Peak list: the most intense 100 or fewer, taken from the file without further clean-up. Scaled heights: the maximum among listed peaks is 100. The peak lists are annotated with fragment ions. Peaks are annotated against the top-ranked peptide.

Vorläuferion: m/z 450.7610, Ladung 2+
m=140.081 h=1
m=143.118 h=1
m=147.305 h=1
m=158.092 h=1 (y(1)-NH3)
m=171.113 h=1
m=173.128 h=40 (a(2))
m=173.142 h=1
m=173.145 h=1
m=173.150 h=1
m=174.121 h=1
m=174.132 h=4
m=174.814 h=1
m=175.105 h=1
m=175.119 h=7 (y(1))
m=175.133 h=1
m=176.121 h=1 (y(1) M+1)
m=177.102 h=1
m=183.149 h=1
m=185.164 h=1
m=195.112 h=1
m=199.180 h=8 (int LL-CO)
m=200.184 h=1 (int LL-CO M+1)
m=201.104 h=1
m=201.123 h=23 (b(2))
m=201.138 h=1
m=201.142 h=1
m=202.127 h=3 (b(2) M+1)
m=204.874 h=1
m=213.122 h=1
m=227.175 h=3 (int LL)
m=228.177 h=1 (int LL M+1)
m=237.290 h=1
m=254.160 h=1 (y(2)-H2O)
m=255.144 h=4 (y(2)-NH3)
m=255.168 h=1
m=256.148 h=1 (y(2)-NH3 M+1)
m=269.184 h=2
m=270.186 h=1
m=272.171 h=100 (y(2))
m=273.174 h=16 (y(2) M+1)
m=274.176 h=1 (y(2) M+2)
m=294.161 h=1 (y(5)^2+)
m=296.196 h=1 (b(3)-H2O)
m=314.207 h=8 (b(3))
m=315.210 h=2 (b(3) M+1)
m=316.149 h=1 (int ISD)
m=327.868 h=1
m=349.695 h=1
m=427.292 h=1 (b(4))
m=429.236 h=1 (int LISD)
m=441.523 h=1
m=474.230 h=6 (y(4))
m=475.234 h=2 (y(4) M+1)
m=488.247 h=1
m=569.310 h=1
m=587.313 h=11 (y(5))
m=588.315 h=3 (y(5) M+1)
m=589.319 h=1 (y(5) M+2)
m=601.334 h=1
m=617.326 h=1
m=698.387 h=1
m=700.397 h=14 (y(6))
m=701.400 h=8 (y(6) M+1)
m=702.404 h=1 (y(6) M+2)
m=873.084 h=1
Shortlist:
  SLLISDPR, confident, 99%
Mods: none
Error: -0.2 ppm
Explained intensity: 94%
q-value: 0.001
Observed mass: 899.507 Da

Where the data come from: Conditions of this sample: organism: Methanomassiliicoccus luminyensis; strain: DSM 25720; material: cells; extract: whole cell extract; time: 10 days growth. Peptides were generated by digestion with trypsin. How were the spectra acquired? On Q Exactive, using HCD.